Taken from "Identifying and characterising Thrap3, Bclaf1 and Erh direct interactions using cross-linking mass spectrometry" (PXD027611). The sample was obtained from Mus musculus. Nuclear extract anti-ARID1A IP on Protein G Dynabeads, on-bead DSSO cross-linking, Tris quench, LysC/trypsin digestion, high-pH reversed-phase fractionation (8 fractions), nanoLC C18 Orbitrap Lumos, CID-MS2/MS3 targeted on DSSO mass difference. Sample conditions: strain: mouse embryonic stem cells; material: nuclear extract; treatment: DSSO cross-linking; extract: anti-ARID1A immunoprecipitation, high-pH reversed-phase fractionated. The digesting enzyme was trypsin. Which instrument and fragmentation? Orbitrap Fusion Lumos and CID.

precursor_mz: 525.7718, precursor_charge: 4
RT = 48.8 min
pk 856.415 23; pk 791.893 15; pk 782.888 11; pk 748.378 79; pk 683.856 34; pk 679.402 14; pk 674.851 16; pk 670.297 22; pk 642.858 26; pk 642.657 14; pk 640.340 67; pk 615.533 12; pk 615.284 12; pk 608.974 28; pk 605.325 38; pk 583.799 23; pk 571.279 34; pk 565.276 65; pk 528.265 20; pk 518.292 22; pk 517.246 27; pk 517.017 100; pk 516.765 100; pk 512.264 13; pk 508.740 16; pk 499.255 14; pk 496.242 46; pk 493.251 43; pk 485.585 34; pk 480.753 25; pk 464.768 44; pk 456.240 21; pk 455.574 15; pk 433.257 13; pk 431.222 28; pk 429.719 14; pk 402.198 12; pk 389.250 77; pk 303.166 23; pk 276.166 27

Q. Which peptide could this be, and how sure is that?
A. RQLQEERPELSESELTR (prob. 0.99)

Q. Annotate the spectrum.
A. {"b12^2+": 748.378, "y3": 389.250, "b10^2+": 640.340, "y5": 605.325, "b11^2+": 683.856, "b14^3+": 571.279, "b15^3+": 608.974, "y2": 276.166, "b14^2+": 856.415, "b9^2+": 583.799, "y5^2+": 303.166, "y4": 518.292, "b11^3+": 456.240, "b13^3+": 528.265, "b11-H2O^2+": 674.851, "b13^2+": 791.893, "b16^3+": 642.657, "b12^3+": 499.255, "y7-H2O^2+": 402.198, "b13-H2O^2+": 782.888}

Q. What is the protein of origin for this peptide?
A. Nucleolar transcription factor 1 (Ubtf, P25976), residues 423 to 439.

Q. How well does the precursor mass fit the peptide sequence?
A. -1.2 ppm, based on a calculated m/z of 525.7725.